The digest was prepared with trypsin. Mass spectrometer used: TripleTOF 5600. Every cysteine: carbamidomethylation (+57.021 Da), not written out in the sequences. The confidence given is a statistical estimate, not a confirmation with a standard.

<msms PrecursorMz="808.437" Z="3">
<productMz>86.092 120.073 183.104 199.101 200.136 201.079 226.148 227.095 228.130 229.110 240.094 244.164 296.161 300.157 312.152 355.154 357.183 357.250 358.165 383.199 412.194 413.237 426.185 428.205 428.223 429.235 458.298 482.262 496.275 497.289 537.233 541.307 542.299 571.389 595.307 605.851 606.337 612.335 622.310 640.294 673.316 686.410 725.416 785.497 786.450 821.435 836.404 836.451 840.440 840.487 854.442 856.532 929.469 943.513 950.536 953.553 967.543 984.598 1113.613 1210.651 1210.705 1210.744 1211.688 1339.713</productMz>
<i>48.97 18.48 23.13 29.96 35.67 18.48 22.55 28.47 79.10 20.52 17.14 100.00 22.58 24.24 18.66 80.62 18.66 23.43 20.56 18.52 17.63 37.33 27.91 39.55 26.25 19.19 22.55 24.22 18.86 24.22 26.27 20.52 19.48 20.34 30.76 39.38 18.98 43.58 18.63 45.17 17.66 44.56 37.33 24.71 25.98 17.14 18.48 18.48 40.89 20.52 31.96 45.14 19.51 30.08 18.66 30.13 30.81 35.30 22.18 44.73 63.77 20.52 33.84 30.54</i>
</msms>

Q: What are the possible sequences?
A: {"NLEALALDLMEPEQAVDLTLPK": 0.99}

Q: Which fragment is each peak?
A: 244.164 y2, 357.250 y3, 458.298 y4, 571.389 y5, 686.410 y6, 1113.613 y10, 1210.651 y11, 1339.713 y12, 228.130 b2, 357.183 b3, 428.223 b4, 541.307 b5, 612.335 b6, 725.416 b7, 840.440 b8, 967.543 y9-NH3, 595.307 b6-NH3, 200.136 a2, 300.157 int. ALD, 413.237 int. LALD, 429.235 int. VDLT, 640.294 int. PEQAVD

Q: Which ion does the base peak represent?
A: The identity of the m/z 244.164 peak is y2: the last 2 residues (PK), charge 1+.

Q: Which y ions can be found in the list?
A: y2, y3, y4, y5, y6, y10, y11 and y12.